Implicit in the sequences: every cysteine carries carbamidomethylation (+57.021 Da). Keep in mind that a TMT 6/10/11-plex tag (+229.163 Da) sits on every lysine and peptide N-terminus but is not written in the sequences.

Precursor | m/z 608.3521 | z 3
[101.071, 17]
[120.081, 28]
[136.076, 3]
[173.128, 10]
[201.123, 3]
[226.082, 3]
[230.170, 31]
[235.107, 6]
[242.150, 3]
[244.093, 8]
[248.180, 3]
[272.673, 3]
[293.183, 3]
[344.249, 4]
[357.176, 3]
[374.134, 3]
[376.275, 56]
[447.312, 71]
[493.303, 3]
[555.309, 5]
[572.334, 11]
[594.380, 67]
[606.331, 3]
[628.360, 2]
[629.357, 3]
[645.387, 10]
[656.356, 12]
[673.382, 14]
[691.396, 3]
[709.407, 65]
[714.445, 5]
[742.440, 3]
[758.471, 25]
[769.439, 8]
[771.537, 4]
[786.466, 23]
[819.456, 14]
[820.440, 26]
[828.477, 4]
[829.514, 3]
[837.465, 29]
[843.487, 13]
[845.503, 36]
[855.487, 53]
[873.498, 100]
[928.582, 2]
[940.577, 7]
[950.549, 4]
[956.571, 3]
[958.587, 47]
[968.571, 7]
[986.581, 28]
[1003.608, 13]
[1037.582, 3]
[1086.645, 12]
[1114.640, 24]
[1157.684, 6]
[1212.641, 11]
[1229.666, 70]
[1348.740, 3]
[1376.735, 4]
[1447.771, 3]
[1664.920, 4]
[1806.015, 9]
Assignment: RGETLSIQDFAK
Assignment confidence: 99%
Share of listed intensity explained: 89% | Backbone bonds with an ion: 9 of 11 | From protein: Ribosomal RNA small subunit methyltransferase A (rsmA, Q932G1) | Protein positions: 273-284 | Organism: Staphylococcus aureus | Neutral mass: 1822.034 Da
Assigned peaks:
* 376.275 = y1
* 447.312 = y2
* 594.380 = y3
* 709.407 = y4
* 837.465 = y5
* 950.549 = y6
* 1037.582 = y7
* 572.334 = b3
* 673.382 = b4
* 786.466 = b5
* 873.498 = b6
* 986.581 = b7
* 1114.640 = b8
* 1229.666 = b9
* 1376.735 = b10
* 1447.771 = b11
* 691.396 = y4-H2O
* 819.456 = y5-H2O
* 820.440 = y5-NH3
* 555.309 = b3-NH3
* 656.356 = b4-NH3
* 769.439 = b5-NH3
* 855.487 = b6-H2O
* 968.571 = b7-H2O
* 1212.641 = b9-NH3
* 606.331 = b9-H2O^2
* 645.387 = a4
* 758.471 = a5
* 845.503 = a6
* 958.587 = a7
* 1086.645 = a8
* 1348.740 = a10
* 173.128 = int(LS-CO)
* 201.123 = int(LS)
* 242.150 = int(IQ)
* 244.093 = int(QD)
* 357.176 = int(IQD)
* 101.071 = imm Q
* 120.081 = imm F
* 230.170 = intact tag

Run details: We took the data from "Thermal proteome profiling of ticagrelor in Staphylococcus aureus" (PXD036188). Organism of origin: Staphylococcus aureus. Proteolysis was carried out with trypsin. The instrument used was Q Exactive.